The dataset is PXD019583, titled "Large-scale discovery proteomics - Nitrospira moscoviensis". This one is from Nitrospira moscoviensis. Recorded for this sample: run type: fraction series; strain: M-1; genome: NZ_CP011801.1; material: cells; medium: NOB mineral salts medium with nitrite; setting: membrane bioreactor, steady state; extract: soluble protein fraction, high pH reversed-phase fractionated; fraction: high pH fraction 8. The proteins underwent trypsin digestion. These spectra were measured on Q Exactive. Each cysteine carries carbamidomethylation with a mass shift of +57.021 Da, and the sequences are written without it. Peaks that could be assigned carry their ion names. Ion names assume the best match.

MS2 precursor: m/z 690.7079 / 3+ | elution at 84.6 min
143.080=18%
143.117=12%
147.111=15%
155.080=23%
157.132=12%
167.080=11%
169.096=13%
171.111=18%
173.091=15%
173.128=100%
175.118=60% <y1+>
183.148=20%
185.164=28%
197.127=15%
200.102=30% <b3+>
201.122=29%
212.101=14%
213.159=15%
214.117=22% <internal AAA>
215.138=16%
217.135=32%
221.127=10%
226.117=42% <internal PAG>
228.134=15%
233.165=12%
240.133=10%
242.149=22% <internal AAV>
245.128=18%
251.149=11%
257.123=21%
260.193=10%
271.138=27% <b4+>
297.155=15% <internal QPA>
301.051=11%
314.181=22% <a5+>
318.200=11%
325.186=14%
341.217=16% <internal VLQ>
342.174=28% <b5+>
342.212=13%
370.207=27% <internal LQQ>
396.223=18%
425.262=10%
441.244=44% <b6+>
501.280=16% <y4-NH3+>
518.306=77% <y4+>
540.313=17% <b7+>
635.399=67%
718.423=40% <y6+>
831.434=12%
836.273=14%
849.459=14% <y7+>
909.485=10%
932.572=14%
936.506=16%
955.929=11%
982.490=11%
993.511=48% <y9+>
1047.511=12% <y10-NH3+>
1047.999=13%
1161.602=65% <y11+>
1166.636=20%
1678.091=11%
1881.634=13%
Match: AGAAAVVLQQPAGSMSIPFVR
Estimated probability: 0.99
Other possibilities: -
Mods: none
Formula: C92H152N26O26S
Bonds covered: 11 of 20
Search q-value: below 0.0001
From protein: UDP-N-acetylmuramoyl-L-alanyl-D-glutamate--2,6-diaminopimelate ligase (murE, A0A0K2G7X0)
Organism: Nitrospira moscoviensis
Residues whose order the peaks leave open: A1-A3, L8-Q10, P11-A12, G13-S14, S16-I17, P18-V20